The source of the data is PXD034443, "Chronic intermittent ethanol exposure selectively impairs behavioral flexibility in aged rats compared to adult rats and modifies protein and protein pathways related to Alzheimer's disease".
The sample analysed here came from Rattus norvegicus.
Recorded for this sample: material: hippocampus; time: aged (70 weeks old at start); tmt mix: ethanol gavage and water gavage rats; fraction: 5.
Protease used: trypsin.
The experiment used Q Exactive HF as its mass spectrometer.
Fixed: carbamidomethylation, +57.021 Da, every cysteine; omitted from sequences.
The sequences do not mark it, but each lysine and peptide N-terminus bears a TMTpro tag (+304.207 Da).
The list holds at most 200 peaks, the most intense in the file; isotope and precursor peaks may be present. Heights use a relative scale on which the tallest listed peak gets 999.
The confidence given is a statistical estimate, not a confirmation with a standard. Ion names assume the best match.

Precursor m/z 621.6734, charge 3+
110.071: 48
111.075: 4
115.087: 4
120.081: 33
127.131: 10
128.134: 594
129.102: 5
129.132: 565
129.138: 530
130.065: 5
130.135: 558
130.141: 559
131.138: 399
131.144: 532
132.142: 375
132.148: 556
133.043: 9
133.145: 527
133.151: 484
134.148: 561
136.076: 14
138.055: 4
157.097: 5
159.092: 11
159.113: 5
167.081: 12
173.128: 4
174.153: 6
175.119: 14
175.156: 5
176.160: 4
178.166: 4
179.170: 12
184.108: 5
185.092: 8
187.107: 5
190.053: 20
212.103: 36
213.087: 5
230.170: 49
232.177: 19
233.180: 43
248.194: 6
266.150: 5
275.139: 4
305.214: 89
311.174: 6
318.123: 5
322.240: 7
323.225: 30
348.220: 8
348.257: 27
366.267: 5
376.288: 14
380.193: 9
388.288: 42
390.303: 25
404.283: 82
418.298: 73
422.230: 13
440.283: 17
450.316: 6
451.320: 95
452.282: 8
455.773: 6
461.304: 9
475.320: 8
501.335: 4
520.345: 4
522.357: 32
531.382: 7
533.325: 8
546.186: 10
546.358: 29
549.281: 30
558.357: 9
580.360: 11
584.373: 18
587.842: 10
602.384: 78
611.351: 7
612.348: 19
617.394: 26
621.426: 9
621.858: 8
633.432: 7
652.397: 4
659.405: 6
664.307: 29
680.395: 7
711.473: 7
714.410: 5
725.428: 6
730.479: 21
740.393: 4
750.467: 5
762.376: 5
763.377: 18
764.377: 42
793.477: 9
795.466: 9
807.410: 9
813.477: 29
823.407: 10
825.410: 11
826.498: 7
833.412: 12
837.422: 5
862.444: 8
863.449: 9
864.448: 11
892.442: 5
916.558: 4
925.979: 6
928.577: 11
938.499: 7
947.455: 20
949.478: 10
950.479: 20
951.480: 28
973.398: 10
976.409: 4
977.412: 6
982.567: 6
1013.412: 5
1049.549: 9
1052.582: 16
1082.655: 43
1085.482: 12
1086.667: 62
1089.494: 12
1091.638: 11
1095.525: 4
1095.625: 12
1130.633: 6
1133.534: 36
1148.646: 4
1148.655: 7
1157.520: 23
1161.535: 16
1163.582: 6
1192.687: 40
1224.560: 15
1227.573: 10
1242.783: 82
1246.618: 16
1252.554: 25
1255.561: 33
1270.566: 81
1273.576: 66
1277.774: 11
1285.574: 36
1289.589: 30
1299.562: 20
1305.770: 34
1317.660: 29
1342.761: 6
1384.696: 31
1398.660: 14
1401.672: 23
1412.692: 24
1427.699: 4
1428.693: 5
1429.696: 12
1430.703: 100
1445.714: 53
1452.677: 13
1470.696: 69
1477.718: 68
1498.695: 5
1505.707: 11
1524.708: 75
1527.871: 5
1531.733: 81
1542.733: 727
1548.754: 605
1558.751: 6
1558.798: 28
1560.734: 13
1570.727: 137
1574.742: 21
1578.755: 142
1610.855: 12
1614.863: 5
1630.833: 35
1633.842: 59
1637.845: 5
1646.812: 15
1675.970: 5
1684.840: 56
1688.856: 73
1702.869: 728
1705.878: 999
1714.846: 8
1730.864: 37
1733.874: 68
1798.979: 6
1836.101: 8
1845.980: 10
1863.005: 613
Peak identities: 451.32 y1; 762.38 y3; 833.41 y4; 947.46 y5; 1133.53 y6; 1246.62 y7; 1317.66 y8; 1445.71 y9; 418.30 b1; 546.36 b2; 617.39 b3; 730.48 b4; 916.56 b5; 1412.69 b9; 1427.70 y9-H2O; 1428.69 y9-NH3; 390.30 a1; 1384.70 a9; 1863.01 parent; 133.04 C(cam) immonium; 159.09 W immonium; 305.21 whole tag; 127.13 reporter ion; 128.13 reporter ion; 129.13 reporter ion; 129.14 reporter ion; 130.14 reporter ion; 130.14 reporter ion; 131.14 reporter ion; 131.14 reporter ion; 132.14 reporter ion; 132.15 reporter ion; 133.15 reporter ion; 133.15 reporter ion; 134.15 reporter ion
Likeliest peptide: LQALWNACEK with a sodium ion in place of a proton (+21.982 Da); the site is not settled [0.40]